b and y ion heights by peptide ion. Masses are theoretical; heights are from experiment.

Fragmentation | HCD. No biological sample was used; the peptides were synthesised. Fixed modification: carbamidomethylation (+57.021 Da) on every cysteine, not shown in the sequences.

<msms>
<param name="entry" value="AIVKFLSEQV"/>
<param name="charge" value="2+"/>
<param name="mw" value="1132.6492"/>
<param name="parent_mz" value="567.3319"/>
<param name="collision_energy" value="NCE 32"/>
<mz>185.128 672.444 246.145 118.086 949.535 559.360 888.519 759.476 284.197 850.467 1016.578 412.292 462.219 375.187 444.763 380.242</mz>
<height>1000 430 410 350 310 280 280 220 200 180 100 90 50 30 30 20</height>
<label>"b2" "b6" "y2" "y1" "y8" "b5" "b8" "b7" "b3" "y7" "b9" "b4" "y4" "y3" "b8++" "b7++"</label>
</msms>

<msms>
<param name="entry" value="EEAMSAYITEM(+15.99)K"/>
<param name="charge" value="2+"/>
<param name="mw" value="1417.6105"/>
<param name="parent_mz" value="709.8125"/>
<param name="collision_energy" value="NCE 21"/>
<mz>958.455 524.238 800.386 871.423 637.323 1160.533 330.130 1089.495 259.092 461.170 423.191 580.770 545.251 294.148 619.239 895.387 548.202 782.303 147.113 996.434 479.731 645.291 1272.512 1125.477</mz>
<height>1000 620 620 460 390 360 350 300 270 140 130 120 110 100 80 70 60 60 50 30 20 20 20 10</height>
<label>"y8" "y4" "y6" "y7" "y5" "y10" "b3" "y9" "b2" "b4" "y3" "y10++" "y9++" "y2" "b6" "b8" "b5" "b7" "y1" "b9" "y8++" "y11++" "b11" "b10"</label>
</msms>

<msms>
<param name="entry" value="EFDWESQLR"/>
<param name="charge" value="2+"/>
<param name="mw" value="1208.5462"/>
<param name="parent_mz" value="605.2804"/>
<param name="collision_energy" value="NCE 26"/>
<mz>632.336 503.294 933.442 818.416 288.203 409.711 416.262 175.119 277.118 392.145 467.225 540.759 578.225 707.267 1080.511</mz>
<height>1000 870 640 430 130 120 120 110 100 100 30 20 20 20 20</height>
<label>"y5" "y4" "y7" "y6" "y2" "y6++" "y3" "y1" "b2" "b3" "y7++" "y8++" "b4" "b5" "y8"</label>
</msms>